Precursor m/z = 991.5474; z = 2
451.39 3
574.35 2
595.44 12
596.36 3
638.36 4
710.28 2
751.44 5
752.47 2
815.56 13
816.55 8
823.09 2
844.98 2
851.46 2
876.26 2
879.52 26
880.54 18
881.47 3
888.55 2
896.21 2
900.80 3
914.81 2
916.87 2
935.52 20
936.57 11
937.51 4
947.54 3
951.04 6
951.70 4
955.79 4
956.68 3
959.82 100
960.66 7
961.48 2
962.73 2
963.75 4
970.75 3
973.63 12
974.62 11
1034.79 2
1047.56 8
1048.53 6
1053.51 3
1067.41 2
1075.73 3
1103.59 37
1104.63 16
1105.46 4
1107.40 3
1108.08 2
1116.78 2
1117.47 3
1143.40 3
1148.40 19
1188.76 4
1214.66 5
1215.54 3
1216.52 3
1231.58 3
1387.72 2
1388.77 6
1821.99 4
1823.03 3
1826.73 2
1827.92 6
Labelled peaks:
1103.59,y8
879.52,b5
935.52,y6
880.54,b5 iso1
1104.63,y8 iso1
595.44,y3
936.57,y6 iso1
1047.56,b7
1048.53,b7 iso1
751.44,b4
1214.66,y9-NH3
638.36,b3
596.36,y3 iso1
1215.54,y9-NH3 iso1
1231.58,y9
451.39,y1
752.47,b4 iso1
1387.72,b10
Match: [+304.2071]-SVM[+15.9949]LQPAPQDSGK[+304.2071]
Certainty: very high, 99%
Modifications: a TMTpro tag on the N-terminus, oxidation on M3 and a TMTpro tag on K13
Formula: C73[13C]14H146N18[15N]4O27S
Calculated mass: 1981.0800 Da
Share of listed intensity explained: 39%
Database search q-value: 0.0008
Organism: Homo sapiens
Neutral mass: 1981.080 Da
Peptide ends: one end was not made by the enzyme
Residues the ladder does not order: S1-M3, P6-A7, P8-D10, S11-G12

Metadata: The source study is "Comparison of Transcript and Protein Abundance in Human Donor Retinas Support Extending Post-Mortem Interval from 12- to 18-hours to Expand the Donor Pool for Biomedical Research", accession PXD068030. The origin of the sample is Homo sapiens. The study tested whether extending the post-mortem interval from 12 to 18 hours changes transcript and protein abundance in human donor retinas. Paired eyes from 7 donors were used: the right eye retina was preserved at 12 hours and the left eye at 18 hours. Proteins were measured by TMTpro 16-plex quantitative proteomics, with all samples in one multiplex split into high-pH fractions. The sample: material: retina (macular punch inferior to fovea); mixed in multiplex: post-mortem interval 12 h and 18 h, 7 donors; fraction: high pH fraction 29% acetonitrile. The peptides come from proteins digested with trypsin. Spectra were recorded on Orbitrap Eclipse using CID fragmentation. Expect fragment mass errors of up to 0.5 m/z.